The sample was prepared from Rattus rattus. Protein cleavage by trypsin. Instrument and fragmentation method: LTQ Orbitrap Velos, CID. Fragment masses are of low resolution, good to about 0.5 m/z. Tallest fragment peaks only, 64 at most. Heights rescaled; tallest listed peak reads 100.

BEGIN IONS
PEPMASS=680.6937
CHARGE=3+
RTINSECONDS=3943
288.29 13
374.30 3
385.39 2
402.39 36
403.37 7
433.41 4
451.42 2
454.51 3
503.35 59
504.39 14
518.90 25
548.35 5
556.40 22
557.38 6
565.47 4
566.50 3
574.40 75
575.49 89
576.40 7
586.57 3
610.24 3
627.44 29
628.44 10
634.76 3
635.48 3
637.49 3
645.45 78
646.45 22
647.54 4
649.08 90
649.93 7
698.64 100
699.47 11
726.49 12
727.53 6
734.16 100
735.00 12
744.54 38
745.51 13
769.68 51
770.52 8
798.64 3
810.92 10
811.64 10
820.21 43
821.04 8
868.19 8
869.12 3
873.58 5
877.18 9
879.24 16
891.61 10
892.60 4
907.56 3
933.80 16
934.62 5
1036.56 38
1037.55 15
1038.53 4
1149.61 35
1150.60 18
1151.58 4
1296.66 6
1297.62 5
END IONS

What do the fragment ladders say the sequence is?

The precursor appears at m/z 680.6937 with charge 3+; its neutral mass is 2039.059 Da.

y series, C-terminal residue first, counted from water plus a proton (19.018):
y2 288.29: +269.27 = a gap consistent with L/I + R
y3 402.39: +114.10 = N
y4 503.35: +100.96 = T
y5 574.40: +71.05 = A
y6 645.45: +71.05 = A
y7 744.54: +99.09 = V
y8 891.61: +147.07 = F
From: last y ion; to: whole peptide (MH+); difference: 1148.46 = a gap of unknown composition

b series | from N-terminus | start H+ (1.007):
b1 433.41: +432.40 = Q with the terminal +304.21
b2 548.35: +114.94 = D
b(n) 907.56: +359.21 = a gap of unknown composition
b(n) 1036.56: +129.00 = E
b(n) 1149.61: +113.05 = L/I
b(n) 1296.66: +147.05 = F

Sequence with mass gaps: (itraq8)-QD(359.21 Da)ELFVAATN(269.27 Da). Each L may be isoleucine.

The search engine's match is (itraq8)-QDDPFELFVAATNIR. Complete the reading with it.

- DPF: calculated 359.148, observed 359.21
- IR: calculated 269.185, observed 269.27
The peptide's calculated mass is 2039.063 Da.

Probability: 0.99
Peak identities: 288.29 y2; 402.39 y3; 403.37 y3 isotope; 433.41 b1; 503.35 y4; 504.39 y4 isotope; 518.90 b6++; 548.35 b2; 556.40 y5-H2O; 574.40 y5; 575.49 b7++; 627.44 y6-H2O; 635.48 a3; 645.45 y6; 646.45 y6 isotope; 649.08 b8++; 698.64 b9++; 726.49 y7-H2O; 727.53 y7-H2O isotope; 734.16 b10++; 744.54 y7; 745.51 y7 isotope; 769.68 b11++; 810.92 b12-H2O++; 820.21 b12++; 868.19 b13-H2O++; 873.58 y8-H2O; 877.18 b13++; 891.61 y8; 892.60 y8 isotope; 907.56 b5; 933.80 b14++; 1036.56 b6; 1037.55 b6 isotope; 1149.61 b7; 1150.60 b7 isotope; 1296.66 b8; 1297.62 b8 isotope